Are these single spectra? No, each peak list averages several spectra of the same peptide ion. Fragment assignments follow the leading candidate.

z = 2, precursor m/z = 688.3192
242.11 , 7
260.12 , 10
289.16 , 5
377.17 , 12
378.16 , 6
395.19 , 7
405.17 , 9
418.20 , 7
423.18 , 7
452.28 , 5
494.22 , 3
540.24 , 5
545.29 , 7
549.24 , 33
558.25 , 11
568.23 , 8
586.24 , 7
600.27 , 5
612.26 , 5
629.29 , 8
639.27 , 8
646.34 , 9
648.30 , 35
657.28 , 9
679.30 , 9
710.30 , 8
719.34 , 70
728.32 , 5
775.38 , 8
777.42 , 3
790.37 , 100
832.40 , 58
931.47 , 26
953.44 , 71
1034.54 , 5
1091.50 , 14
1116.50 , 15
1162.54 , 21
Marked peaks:
ion	m/z
y2 +NR	289.16
y3 +E	418.20
y4 +M	549.24
y5 +V	648.30
y6 +A	719.34
y7 +A	790.37
y8 +Y	953.44
y9 +Y	1116.50
b3 +TGT	260.12
b4 +Y	423.18
b5 +Y	586.24
b6 +A	657.28
b7 +A	728.32
y10-H2O^2+	600.27
b3-H2O	242.11
b4-H2O	405.17
b5-H2O	568.23
b6-H2O	639.27
b7-H2O	710.30
a4	395.19
a5	558.25
a6	629.29
precursor-H2O^2+	679.30
Match: TGTYYAAVMENR
Match confidence: 0.99
Calculated mass: 1374.6238 Da; Matched intensity: 71%; Backbone bonds with an ion: 8 of 11

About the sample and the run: Derived from Zea mays. MS2 fragmentation method: CID.